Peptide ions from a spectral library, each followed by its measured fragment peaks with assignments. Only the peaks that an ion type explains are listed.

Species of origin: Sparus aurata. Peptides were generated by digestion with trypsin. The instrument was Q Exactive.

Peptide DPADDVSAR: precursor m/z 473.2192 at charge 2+
-----
(70.07,999) "Imm-P"
(72.08,320) "Imm-V"
(88.04,295) "a1"
(112.09,42) "Imm-R-NH3"
(141.10,55) "int. PA-CO"
(157.11,42) "y1-H2O"
(169.10,71) "int. PA"
(175.12,220) "y1"
(185.09,393) "a2"
(195.07,58) "b2-H2O"
(203.06,88) "int. DD-CO"
(213.09,272) "b2"
(231.06,56) "int. DD"
(256.13,38) "a3"
(266.11,64) "b3-H2O"
(284.12,141) "b3"
(333.19,73) "y3"
(399.15,80) "b4"
(415.70,149) "y8++"
(432.25,163) "y4"
(547.28,161) "y5"
(662.30,261) "y6"
(733.34,218) "y7"
-----
Confidence in the match: 99%

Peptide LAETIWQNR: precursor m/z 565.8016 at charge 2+
-----
(84.04,157) "Imm-E-H2O"
(86.10,999) "Imm-L/I"
(101.07,136) "Imm-Q"
(102.05,135) "Imm-E"
(157.13,265) "a2"
(159.09,83) "Imm-W"
(175.12,130) "y1"
(185.13,252) "b2"
(289.16,42) "y2"
(314.17,43) "b3"
(397.21,70) "b4-H2O"
(417.22,77) "y3"
(603.30,334) "y4"
(716.38,110) "y5"
(817.42,137) "y6"
(946.47,147) "y7"
(1017.50,49) "y8"
-----
Confidence in the match: 99%